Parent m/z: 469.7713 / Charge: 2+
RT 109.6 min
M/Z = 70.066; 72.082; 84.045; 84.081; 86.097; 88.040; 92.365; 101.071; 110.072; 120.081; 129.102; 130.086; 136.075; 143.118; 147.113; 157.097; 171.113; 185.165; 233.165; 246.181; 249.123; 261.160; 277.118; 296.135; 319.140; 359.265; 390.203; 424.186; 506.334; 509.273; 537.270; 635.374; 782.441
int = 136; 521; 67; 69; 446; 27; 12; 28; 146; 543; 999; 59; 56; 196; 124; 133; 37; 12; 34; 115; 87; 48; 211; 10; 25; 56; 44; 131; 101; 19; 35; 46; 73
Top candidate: GVFEFLVK 0.99
Theoretical neutral mass: 937.5273 Da
Precursor error: +0.8 ppm
Bond coverage: 6 of 7
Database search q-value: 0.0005
Observed mass: 937.528 Da
Order not shown by the fragments: G1-V2
Identified fragments: V immonium (72.08) | E-H2O immonium (84.05) | K-NH3 immonium (84.08) | L/I immonium (86.10) | F immonium (120.08) | a2 (129.10) | y1-NH3 (130.09) | y1 (147.11) | b2 (157.10) | FL-CO internal (233.17) | y2 (246.18) | FE-CO internal (249.12) | FL internal (261.16) | FE internal (277.12) | y3 (359.27) | EFL internal (390.20) | FEF internal (424.19) | y4 (506.33) | FEFL internal (537.27) | y5 (635.37) | y6 (782.44)

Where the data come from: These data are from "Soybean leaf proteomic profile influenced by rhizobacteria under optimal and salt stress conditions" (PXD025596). The sample was sourced from Glycine max. Conditions of this sample: material: leaf; setting: growth chamber, vermiculite; time: 28 days after planting. Peptides were produced with trypsin as the protease. Data acquired on Q Exactive HF.